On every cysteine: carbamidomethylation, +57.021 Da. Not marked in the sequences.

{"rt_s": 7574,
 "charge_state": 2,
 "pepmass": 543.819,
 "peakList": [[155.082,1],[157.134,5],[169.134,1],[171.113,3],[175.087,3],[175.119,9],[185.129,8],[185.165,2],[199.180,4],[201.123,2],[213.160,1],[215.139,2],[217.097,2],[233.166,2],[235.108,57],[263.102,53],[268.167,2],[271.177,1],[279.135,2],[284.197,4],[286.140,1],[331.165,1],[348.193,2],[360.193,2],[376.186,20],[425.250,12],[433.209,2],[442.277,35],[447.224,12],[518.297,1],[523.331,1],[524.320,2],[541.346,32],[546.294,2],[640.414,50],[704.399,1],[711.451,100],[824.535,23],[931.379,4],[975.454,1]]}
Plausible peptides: {"DFIAVVPGIR": "high"}
Modifications: none
Monoisotopic mass: 1085.6233 Da
Explained intensity: 93%
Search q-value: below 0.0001
Protein: Orotidine 5'-phosphate decarboxylase (pyrF, O67520)
Position in protein: 170-179
Organism: Aquifex aeolicus
Measured neutral mass: 1085.623 Da
Fragment ions: 155.082 -> int PG, 157.134 -> int IA-CO, 171.113 -> int AV, 175.119 -> y1, 185.129 -> int IA, 235.108 -> a2, 263.102 -> b2, 268.167 -> int PGI, 271.177 -> y5²⁺, 284.197 -> int IAV, 348.193 -> a3, 376.186 -> b3, 425.250 -> y4-NH3, 442.277 -> y4, 447.224 -> b4, 518.297 -> a5, 524.320 -> y5-NH3, 541.346 -> y5, 546.294 -> b5, 640.414 -> y6, 711.451 -> y7, 824.535 -> y8

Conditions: Taxon: Aquifex aeolicus. Sample details: strain: VF5; material: cells; medium: SME mineral medium with thiosulfate under H2/CO2; time: late exponential phase; extract: total protein extract (5% SDS), S-Trap digestion. Peptides were generated by digestion with trypsin. MS instrument: Q Exactive | fragmentation: HCD.